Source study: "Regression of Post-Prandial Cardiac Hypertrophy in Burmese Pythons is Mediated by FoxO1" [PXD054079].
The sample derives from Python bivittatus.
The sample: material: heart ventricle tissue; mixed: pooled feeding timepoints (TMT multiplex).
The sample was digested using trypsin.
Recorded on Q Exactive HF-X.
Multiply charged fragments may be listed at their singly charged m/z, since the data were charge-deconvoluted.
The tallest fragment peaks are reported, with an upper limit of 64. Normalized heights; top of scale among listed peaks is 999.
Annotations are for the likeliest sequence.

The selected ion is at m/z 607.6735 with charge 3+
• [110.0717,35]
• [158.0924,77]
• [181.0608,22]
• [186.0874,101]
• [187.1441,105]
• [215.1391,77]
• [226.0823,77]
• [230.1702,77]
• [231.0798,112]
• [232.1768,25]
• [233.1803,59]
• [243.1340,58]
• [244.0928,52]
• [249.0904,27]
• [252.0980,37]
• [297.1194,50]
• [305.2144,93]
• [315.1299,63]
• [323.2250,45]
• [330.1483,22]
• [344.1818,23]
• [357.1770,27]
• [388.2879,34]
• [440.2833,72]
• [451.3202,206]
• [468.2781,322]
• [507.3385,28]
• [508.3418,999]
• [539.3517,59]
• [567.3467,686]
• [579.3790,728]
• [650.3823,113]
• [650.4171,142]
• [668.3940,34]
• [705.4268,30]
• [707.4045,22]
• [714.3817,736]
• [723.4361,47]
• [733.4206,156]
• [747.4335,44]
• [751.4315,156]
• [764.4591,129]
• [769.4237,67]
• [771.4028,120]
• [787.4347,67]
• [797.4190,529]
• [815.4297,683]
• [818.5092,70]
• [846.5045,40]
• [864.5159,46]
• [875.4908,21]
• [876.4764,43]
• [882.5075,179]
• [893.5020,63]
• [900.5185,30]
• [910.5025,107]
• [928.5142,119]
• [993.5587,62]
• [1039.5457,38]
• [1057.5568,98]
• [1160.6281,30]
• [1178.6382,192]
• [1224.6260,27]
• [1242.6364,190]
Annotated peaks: 451.3202: y1 +K[TMTpro], 508.3418: y2 +G, 579.3790: y3 +A, 650.4171: y4 +A, 764.4591: y5 +N, 893.5020: y6 +E, 468.2781: b1 +[TMTpro]-Y, 567.3467: b2 +V, 714.3817: b3 +M[Oxidation], 815.4297: b4 +T, 928.5142: b5 +L, 1057.5568: b6 +E, 1242.6364: b8 +NA, 747.4335: y5-NH3, 875.4908: y6-H2O, 876.4764: y6-NH3, 650.3823: b3-CH4SO, 751.4315: b4-CH4SO, 797.4190: b4-H2O, 864.5159: b5-CH4SO, 910.5025: b5-H2O, 993.5587: b6-CH4SO, 1039.5457: b6-H2O, 1178.6382: b8-CH4SO, 1224.6260: b8-H2O, 440.2833: a1, 539.3517: a2, 787.4347: a4, 900.5185: a5, 158.0924: NA-CO internal, 186.0874: NA internal, 187.1441: TL-CO internal, 215.1391: TL internal, 226.0823: EN-H2O internal, 231.0798: M[Oxidation]T-H2O internal, 243.1340: LE internal, 244.0928: EN internal, 249.0904: M[Oxidation]T internal, 297.1194: ENA-H2O internal, 315.1299: ENA internal, 344.1818: TLE internal, 357.1770: LEN internal, 305.2144: cleaved tag
Best candidate: [TMTpro]-YVM[Oxidation]TLENAAGK[TMTpro]
Chance of being right: 99%
Formula: C68[13C]14H135N15[15N]4O24S
Calculated monoisotopic mass: 1819.9999 Da
Mass error: -0.7 ppm
Explained intensity: 87%
Bonds covered: 10 of 10
Precursor neutral mass: 1819.999 Da
Order taken from the database: none